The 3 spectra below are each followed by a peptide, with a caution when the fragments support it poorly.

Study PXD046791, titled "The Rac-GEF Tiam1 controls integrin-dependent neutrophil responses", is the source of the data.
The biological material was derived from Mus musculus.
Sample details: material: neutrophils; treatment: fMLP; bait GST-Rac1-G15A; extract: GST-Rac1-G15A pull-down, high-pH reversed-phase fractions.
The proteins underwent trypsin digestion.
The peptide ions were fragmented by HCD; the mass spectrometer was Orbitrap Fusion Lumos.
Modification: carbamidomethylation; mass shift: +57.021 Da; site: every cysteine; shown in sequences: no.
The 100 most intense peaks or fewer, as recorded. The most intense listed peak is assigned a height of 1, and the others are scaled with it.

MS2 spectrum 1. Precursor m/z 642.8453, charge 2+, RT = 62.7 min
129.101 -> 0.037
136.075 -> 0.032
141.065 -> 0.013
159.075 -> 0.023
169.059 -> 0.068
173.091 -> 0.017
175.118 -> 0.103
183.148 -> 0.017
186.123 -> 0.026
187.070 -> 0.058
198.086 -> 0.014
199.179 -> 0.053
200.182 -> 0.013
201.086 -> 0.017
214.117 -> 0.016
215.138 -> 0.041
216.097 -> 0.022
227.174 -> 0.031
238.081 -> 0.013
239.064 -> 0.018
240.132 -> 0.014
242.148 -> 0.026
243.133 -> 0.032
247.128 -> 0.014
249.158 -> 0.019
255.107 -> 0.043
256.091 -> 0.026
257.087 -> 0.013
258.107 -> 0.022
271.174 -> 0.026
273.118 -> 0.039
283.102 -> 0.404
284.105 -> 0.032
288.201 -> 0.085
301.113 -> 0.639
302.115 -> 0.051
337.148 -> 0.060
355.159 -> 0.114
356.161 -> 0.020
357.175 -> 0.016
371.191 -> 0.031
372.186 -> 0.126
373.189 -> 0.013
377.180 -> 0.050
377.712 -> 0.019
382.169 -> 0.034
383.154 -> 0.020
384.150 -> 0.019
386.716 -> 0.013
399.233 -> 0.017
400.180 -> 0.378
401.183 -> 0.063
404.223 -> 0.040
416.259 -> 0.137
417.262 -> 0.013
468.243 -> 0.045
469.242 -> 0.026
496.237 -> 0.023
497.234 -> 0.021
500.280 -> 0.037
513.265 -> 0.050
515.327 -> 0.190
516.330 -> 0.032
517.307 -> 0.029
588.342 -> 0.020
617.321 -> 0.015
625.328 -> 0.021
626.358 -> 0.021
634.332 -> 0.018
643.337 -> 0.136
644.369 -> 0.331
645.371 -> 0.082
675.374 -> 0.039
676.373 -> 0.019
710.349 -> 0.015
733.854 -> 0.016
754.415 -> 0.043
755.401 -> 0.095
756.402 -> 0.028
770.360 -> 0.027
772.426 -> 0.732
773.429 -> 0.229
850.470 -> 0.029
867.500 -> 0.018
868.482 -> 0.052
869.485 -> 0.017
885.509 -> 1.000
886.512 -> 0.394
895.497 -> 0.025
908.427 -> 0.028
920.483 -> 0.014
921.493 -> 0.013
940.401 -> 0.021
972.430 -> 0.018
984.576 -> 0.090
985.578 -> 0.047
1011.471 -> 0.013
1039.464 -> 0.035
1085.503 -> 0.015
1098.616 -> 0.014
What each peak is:
m/z 159.075: a2
m/z 169.059: b2-H2O
m/z 175.118: y1
m/z 186.123: internal NV-CO
m/z 187.070: b2
m/z 198.086: internal TN-H2O
m/z 214.117: internal NV
m/z 216.097: internal TN
m/z 242.148: internal LQ
m/z 258.107: internal QE
m/z 271.174: y2-NH3
m/z 273.118: a3
m/z 283.102: b3-H2O
m/z 284.105: b3-H2O M+1
m/z 288.201: y2
m/z 301.113: b3
m/z 302.115: b3 M+1
m/z 357.175: internal QEV
m/z 371.191: internal LQE
m/z 372.186: a4
m/z 373.189: a4 M+1
m/z 377.712: y6-H2O 2+
m/z 382.169: b4-H2O
m/z 383.154: b4-NH3
m/z 386.716: y6 2+
m/z 399.233: y3-NH3
m/z 400.180: b4
m/z 401.183: b4 M+1
m/z 416.259: y3
m/z 417.262: y3 M+1
m/z 496.237: b5-NH3
m/z 513.265: b5
m/z 515.327: y4
m/z 516.330: y4 M+1
m/z 626.358: y5-H2O
m/z 634.332: parent-NH3 2+
m/z 754.415: y6-H2O
m/z 755.401: y6-NH3
m/z 756.402: y6-NH3 M+1
m/z 770.360: b7
m/z 772.426: y6
m/z 773.429: y6 M+1
m/z 867.500: y7-H2O
m/z 868.482: y7-NH3
m/z 869.485: y7-NH3 M+1
m/z 885.509: y7
m/z 886.512: y7 M+1
m/z 984.576: y8
m/z 985.578: y8 M+1
m/z 1098.616: y9
Peptide call: [Formyl]-GTNVLQEVQLR
Probability correct: 70%
Other candidates: GT[Formyl]NVLQEVQLR (20%)
Too few site-determining ions to place the modification firmly.

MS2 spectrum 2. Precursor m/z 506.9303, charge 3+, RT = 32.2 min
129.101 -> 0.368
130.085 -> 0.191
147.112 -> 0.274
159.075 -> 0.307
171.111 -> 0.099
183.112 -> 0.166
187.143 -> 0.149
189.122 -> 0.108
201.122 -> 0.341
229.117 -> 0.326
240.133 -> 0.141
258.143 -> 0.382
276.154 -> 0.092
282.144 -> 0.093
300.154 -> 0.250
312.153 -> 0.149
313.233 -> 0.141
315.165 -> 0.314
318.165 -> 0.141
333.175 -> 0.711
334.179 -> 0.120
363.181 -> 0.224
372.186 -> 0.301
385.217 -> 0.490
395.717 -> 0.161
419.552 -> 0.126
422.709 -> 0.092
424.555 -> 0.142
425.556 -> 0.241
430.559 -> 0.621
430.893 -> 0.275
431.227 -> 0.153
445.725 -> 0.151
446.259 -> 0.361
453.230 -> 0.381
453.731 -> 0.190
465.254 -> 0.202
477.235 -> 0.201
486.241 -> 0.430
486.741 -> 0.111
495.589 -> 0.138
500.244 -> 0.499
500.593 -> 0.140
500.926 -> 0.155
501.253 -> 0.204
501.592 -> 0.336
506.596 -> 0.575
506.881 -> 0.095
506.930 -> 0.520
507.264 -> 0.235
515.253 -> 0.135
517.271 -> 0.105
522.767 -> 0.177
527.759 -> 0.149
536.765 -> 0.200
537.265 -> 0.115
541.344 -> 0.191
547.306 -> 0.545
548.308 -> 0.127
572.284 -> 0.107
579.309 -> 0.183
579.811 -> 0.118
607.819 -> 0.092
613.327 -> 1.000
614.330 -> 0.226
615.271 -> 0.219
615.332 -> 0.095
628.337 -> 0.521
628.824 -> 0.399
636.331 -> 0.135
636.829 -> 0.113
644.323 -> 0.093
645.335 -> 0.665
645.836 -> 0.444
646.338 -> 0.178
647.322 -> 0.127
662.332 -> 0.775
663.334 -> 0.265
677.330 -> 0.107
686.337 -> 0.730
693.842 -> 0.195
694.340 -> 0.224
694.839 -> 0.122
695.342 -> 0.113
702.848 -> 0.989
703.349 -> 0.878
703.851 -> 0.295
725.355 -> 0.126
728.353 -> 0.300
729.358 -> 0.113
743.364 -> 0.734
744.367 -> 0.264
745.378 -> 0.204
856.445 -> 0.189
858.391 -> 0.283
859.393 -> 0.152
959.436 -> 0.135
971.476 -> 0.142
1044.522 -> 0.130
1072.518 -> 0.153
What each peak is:
m/z 129.101: y1-H2O
m/z 130.085: y1-NH3
m/z 147.112: y1
m/z 183.112: b2-H2O
m/z 201.122: b2
m/z 240.133: b3-H2O
m/z 258.143: b3
m/z 300.154: internal ALD
m/z 315.165: internal GVTG
m/z 446.259: y4
m/z 500.244: internal EWIA
m/z 500.593: parent-H2O 3+
m/z 500.926: parent-NH3 3+
m/z 506.596: parent 3+
m/z 506.930: parent 3+ M+1
m/z 507.264: parent 3+ M+2
m/z 572.284: y10-H2O 2+
m/z 644.323: b7
m/z 693.842: y13-H2O 2+
m/z 694.340: y13-NH3 2+
m/z 694.839: y13-NH3 2+ M+1
m/z 695.342: y13-NH3 2+ M+2
m/z 702.848: y13 2+
m/z 703.349: y13 2+ M+1
m/z 703.851: y13 2+ M+2
m/z 856.445: y7-H2O
m/z 959.436: b9
m/z 1044.522: a10
m/z 1072.518: b10
Peptide call: LSGVTGEEWIALDK with an M+1 precursor
Probability correct: 99%

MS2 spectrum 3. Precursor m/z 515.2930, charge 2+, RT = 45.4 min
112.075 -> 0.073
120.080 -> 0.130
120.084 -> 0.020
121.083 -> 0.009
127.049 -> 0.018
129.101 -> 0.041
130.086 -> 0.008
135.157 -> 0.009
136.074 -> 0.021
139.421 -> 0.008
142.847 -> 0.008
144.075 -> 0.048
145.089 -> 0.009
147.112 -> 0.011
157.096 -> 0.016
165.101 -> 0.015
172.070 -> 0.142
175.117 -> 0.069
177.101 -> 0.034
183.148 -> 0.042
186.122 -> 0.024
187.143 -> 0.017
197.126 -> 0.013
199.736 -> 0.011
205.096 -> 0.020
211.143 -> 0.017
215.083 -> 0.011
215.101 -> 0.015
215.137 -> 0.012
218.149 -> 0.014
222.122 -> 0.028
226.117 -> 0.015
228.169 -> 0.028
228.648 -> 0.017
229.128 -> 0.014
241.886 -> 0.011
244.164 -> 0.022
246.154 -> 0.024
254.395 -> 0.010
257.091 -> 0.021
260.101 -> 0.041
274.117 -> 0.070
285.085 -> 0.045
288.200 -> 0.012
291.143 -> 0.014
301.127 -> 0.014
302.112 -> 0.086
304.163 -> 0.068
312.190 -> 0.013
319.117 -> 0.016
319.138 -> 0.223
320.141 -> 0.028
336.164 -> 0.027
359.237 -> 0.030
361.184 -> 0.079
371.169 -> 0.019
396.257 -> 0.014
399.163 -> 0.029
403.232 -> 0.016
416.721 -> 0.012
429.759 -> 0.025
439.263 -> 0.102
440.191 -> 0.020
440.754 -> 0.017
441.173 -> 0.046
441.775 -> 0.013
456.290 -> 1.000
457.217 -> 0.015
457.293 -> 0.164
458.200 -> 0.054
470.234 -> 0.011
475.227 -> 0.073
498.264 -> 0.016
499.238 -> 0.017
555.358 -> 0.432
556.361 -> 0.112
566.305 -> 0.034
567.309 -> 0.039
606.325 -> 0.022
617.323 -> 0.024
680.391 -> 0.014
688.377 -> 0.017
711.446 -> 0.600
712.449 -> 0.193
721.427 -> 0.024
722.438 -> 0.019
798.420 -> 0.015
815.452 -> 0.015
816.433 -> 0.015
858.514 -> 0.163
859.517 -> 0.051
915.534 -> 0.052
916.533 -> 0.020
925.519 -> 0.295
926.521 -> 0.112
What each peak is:
m/z 120.080: immonium F
m/z 121.083: immonium F M+1
m/z 144.075: a2
m/z 172.070: b2
m/z 175.117: y1
m/z 177.101: internal GF-CO
m/z 183.148: internal PL-CO
m/z 197.126: internal VP
m/z 205.096: internal GF
m/z 211.143: internal PL
m/z 228.648: y4 2+
m/z 229.128: y2-NH3
m/z 246.154: y2
m/z 291.143: a3
m/z 301.127: b3-H2O
m/z 302.112: b3-NH3
m/z 304.163: internal FK[Formyl]
m/z 319.138: b3
m/z 320.141: b3 M+1
m/z 359.237: y3
m/z 361.184: internal GFK[Formyl]
m/z 403.232: internal FK[Formyl]V
m/z 429.759: y7 2+
m/z 439.263: y4-NH3
m/z 456.290: y4
m/z 457.217: b4-H2O
m/z 457.293: y4 M+1
m/z 458.200: b4-NH3
m/z 475.227: b4
m/z 555.358: y5
m/z 556.361: y5 M+1
m/z 711.446: y6
m/z 712.449: y6 M+1
m/z 858.514: y7
m/z 859.517: y7 M+1
m/z 915.534: y8
m/z 916.533: y8 M+1
Peptide call: NGFK[Formyl]VPLAR
Probability correct: 90%